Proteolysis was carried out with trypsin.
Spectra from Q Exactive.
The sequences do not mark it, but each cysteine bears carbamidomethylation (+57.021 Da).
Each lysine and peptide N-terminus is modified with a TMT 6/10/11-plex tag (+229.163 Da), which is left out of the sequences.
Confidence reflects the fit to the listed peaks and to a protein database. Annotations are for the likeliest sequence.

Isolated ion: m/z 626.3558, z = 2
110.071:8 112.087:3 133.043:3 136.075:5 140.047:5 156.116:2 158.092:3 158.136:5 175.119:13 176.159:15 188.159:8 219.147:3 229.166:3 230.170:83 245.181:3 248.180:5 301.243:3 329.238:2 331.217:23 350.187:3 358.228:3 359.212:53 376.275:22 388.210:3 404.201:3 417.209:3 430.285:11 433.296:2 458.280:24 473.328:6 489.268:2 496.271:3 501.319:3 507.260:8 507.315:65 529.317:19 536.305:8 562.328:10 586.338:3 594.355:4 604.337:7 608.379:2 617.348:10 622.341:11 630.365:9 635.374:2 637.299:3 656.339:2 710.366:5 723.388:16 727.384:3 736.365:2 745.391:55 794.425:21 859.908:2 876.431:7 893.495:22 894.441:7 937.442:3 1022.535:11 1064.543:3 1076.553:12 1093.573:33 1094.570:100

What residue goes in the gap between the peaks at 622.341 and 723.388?
A gap of 101.047 fits threonine (T), residue mass 101.048.

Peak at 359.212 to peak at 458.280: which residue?
The distance between the peaks is 99.068, which fits the residue mass of valine (V), 99.068.

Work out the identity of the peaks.
376.28 y_1; 507.32 y_2; 622.34 y_3; 723.39 y_4; 794.43 y_5; 893.50 y_6; 359.21 b_1; 458.28 b_2; 529.32 b_3; 630.37 b_4; 745.39 b_5; 876.43 b_6; 604.34 y_3-H2O; 727.38 b_5-H2O; 331.22 a_1; 430.29 a_2; 501.32 a_3; 617.35 prec-H2O^2+; 230.17 tag ion

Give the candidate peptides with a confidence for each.
EVATDMK [confident]

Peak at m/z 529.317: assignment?
Ion b_3 is the peak at m/z 529.317: the first 3 residues (EVA), charge 1+.

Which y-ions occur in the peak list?
y1, y2, y3, y4, y5 and y6.